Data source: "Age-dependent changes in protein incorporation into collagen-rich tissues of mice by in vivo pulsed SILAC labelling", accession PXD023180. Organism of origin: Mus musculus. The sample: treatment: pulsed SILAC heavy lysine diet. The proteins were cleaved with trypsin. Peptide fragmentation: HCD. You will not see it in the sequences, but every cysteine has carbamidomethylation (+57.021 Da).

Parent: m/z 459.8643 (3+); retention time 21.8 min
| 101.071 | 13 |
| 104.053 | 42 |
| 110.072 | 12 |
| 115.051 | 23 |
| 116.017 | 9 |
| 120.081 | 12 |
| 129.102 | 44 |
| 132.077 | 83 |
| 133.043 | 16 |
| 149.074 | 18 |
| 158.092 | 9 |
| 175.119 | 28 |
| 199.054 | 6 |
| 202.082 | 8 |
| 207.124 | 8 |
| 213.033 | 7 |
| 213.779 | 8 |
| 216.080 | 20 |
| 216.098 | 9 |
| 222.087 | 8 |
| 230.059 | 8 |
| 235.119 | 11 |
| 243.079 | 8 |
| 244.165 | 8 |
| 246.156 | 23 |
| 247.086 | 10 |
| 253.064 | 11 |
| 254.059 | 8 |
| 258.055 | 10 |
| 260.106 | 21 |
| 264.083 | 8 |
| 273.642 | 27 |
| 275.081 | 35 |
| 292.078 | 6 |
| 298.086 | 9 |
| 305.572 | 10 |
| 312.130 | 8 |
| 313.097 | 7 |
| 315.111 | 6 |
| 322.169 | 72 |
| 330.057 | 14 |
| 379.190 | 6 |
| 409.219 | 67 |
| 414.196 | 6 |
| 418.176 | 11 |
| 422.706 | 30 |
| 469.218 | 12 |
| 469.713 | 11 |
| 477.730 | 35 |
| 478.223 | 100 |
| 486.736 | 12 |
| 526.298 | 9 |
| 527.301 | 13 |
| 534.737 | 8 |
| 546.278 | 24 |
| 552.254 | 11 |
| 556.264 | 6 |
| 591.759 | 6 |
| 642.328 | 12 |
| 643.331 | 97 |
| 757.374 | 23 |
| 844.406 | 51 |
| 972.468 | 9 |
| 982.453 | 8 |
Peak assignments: {"175.12": "y1 +R", "246.16": "y2 +A", "409.22": "y3 +Y", "546.28": "y4 +H", "273.64": "y4^2", "643.33": "y5 +P", "322.17": "y5^2", "757.37": "y6 +N", "379.19": "y6^2", "844.41": "y7 +S", "422.71": "y7^2", "972.47": "y8 +Q", "486.74": "y8^2", "552.25": "y9^2 +M", "275.08": "b2 +NC", "158.09": "y1-17", "414.20": "y7-17^2", "477.73": "y8-18^2", "478.22": "y8-17^2", "258.06": "b2-17", "247.09": "a2", "202.08": "internal-SN", "207.12": "internal-PH-28", "216.10": "internal-QS", "235.12": "internal-PH", "260.11": "internal-MQ", "264.08": "internal-CM-28", "292.08": "internal-CM", "469.22": "internal-PHYA", "101.07": "immonium Q", "104.05": "immonium M", "110.07": "immonium H", "133.04": "immonium C(cam)"}
Peptide: NCMQSNPHYAR (0.99)
Precursor mass error: -0.2 ppm